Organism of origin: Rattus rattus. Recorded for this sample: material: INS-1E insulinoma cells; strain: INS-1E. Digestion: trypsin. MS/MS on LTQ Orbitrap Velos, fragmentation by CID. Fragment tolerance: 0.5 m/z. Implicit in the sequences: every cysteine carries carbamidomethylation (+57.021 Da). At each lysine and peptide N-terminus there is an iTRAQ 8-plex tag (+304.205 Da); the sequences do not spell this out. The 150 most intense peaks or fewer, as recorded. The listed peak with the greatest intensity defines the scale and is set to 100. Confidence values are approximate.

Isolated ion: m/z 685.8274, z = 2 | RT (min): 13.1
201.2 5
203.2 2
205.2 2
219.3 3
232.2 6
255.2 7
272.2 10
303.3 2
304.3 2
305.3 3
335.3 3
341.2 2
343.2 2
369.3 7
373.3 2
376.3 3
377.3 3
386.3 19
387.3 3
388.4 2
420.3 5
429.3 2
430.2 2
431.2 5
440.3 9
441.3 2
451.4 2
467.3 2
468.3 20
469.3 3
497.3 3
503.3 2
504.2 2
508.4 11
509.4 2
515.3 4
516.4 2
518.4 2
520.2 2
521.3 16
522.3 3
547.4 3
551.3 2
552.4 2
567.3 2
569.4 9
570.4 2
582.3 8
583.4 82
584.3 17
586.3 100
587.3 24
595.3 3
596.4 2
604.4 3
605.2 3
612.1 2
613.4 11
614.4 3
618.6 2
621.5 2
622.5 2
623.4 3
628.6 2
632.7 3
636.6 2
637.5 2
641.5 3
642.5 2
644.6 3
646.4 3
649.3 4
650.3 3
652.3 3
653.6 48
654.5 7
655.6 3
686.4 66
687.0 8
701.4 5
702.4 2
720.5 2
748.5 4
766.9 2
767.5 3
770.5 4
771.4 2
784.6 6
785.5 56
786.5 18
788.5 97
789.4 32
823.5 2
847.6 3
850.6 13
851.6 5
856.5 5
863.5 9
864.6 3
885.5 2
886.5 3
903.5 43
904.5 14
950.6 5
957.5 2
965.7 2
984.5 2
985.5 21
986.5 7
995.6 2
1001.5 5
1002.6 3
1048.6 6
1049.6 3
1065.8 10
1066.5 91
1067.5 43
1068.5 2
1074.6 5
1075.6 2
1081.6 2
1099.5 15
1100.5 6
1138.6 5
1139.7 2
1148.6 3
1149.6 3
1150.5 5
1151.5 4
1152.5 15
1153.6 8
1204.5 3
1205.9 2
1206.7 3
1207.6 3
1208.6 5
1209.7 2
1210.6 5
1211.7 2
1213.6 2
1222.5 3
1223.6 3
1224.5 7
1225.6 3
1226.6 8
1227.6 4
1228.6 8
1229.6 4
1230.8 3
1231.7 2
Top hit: YDSDAENPR
Conf.: 0.99
Modified residues: only the fixed ones
Error: -1.0 ppm
Intensity explained: 49%
Backbone bonds with an ion: 7 of 8
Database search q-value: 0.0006
Measured neutral mass: 1369.640 Da
Order not fixed by the main ion series: P8-R9
Peak assignments:
- y2, 272.2
- y3, 386.3
- y4, 515.3
- y5, 586.3
- y6, 701.4
- y7, 788.5
- y8, 903.5
- b1, 468.3
- b2, 583.4
- b4, 785.5
- b5, 856.5
- b6, 985.5
- b7, 1099.5
- y2-NH3, 255.2
- y3-NH3, 369.3
- y4-H2O, 497.3
- y5-NH3, 569.4
- y7-H2O, 770.5
- y8-NH3, 886.5
- b7-H2O, 1081.6
- a1, 440.3
- y3 isotope, 387.3
- b1 isotope, 469.3
- y5-NH3 isotope, 570.4
- b2 isotope, 584.3
- y5 isotope, 587.3
- y6 isotope, 702.4
- b4 isotope, 786.5
- y7 isotope, 789.4
- y8 isotope, 904.5
- b6 isotope, 986.5
- b7 isotope, 1100.5